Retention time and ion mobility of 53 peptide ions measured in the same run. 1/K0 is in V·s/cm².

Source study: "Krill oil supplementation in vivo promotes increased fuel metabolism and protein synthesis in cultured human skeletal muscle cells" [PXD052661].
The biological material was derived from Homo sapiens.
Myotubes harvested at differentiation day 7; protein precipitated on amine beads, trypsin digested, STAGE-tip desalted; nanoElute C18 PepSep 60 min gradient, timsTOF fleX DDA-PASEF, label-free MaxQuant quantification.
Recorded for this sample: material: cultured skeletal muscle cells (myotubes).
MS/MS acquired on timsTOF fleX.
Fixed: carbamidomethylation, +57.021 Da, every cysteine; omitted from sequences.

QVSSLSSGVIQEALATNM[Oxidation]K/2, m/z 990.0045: 34.0 min, 1/K0 1.059
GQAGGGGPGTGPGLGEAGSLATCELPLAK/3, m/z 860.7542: 37.5 min, 1/K0 0.977
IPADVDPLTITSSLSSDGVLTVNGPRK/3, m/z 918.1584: 47.6 min, 1/K0 1.040
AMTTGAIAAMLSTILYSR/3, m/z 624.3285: 61.8 min, 1/K0 0.886
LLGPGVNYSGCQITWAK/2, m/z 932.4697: 34.2 min, 1/K0 1.026
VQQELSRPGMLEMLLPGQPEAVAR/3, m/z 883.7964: 42.4 min, 1/K0 0.931
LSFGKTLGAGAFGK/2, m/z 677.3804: 29.1 min, 1/K0 0.934
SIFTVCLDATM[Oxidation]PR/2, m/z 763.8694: 35.5 min, 1/K0 0.927
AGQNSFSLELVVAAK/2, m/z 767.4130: 37.7 min, 1/K0 0.944
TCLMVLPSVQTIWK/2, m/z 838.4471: 50.3 min, 1/K0 0.982
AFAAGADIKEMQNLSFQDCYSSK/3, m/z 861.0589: 34.1 min, 1/K0 0.960
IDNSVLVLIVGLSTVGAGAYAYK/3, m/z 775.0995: 63.9 min, 1/K0 0.978
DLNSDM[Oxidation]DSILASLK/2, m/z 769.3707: 38.3 min, 1/K0 0.946
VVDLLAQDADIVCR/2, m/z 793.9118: 36.4 min, 1/K0 0.961
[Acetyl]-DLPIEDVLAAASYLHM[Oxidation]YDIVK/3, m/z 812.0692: 55.5 min, 1/K0 0.981
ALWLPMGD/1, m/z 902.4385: 48.3 min, 1/K0 1.266
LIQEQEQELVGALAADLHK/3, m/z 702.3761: 43.5 min, 1/K0 0.900
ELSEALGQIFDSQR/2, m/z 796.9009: 40.5 min, 1/K0 0.951
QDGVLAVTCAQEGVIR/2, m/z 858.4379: 29.5 min, 1/K0 0.967
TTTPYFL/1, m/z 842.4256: 36.9 min, 1/K0 1.213
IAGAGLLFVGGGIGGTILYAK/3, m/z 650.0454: 54.6 min, 1/K0 0.872
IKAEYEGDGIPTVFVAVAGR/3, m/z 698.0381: 38.1 min, 1/K0 0.905
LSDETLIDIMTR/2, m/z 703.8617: 43.4 min, 1/K0 0.900
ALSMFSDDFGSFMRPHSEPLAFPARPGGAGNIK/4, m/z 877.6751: 43.3 min, 1/K0 0.980
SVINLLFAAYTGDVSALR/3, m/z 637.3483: 59.2 min, 1/K0 0.877
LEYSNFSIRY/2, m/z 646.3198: 31.7 min, 1/K0 0.863
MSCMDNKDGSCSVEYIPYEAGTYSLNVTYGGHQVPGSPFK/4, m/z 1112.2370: 40.6 min, 1/K0 1.014
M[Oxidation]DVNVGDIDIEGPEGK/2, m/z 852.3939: 29.6 min, 1/K0 0.950
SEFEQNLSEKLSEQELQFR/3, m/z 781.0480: 34.4 min, 1/K0 0.910
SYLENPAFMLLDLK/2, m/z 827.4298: 56.2 min, 1/K0 0.983
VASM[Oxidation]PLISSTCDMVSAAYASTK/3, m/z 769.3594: 38.1 min, 1/K0 0.917
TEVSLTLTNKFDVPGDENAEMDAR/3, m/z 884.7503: 34.4 min, 1/K0 0.883
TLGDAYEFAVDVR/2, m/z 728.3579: 34.5 min, 1/K0 0.923
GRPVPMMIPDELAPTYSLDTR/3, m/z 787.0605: 40.7 min, 1/K0 0.867
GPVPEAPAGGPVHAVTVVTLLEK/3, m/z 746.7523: 39.8 min, 1/K0 0.876
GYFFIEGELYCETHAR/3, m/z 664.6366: 36.9 min, 1/K0 0.859
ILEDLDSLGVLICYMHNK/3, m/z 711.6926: 54.2 min, 1/K0 0.900
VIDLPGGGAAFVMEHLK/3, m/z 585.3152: 42.9 min, 1/K0 0.868
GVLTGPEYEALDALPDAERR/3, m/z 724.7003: 35.6 min, 1/K0 0.906
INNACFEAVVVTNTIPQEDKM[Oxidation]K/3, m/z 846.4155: 30.7 min, 1/K0 1.004
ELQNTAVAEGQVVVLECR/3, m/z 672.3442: 31.1 min, 1/K0 0.869
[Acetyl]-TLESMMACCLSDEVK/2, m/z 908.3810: 51.0 min, 1/K0 1.051
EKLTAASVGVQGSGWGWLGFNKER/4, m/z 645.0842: 36.1 min, 1/K0 0.861
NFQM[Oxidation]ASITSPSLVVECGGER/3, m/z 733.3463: 31.4 min, 1/K0 0.924
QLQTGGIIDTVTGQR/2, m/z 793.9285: 30.1 min, 1/K0 0.939
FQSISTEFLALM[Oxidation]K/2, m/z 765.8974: 39.9 min, 1/K0 0.939
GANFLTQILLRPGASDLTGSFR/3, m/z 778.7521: 51.2 min, 1/K0 0.875
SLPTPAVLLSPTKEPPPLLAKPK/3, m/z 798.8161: 39.2 min, 1/K0 1.011
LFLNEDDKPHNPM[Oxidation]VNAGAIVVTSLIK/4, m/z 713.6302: 41.1 min, 1/K0 0.908
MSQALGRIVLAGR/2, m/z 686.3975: 33.8 min, 1/K0 0.899
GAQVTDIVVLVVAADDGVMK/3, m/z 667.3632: 57.0 min, 1/K0 0.876
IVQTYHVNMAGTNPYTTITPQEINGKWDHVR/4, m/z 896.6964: 32.0 min, 1/K0 0.915
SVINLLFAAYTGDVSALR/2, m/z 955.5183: 59.3 min, 1/K0 1.051